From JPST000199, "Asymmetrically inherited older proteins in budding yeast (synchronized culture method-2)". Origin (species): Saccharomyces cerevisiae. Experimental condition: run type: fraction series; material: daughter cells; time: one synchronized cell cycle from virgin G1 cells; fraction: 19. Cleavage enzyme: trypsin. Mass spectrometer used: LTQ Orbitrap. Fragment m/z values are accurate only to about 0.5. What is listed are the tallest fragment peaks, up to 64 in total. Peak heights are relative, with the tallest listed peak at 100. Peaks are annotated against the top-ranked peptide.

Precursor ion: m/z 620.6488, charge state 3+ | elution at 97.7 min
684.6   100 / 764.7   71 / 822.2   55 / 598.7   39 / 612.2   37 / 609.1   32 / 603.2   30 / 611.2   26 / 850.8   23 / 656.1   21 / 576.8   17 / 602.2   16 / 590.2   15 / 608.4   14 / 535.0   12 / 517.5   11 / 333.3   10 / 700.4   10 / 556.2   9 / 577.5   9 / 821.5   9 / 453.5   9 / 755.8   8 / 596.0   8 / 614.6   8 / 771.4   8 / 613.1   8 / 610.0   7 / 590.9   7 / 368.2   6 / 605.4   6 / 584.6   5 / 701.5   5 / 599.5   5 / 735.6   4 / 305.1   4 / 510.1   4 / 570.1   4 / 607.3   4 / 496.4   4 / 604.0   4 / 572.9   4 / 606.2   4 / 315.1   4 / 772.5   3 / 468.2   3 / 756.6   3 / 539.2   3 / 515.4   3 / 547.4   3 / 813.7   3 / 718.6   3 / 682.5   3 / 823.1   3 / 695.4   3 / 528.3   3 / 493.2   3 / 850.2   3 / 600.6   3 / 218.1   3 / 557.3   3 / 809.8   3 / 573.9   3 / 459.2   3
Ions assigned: no assignments
Assignment: not identified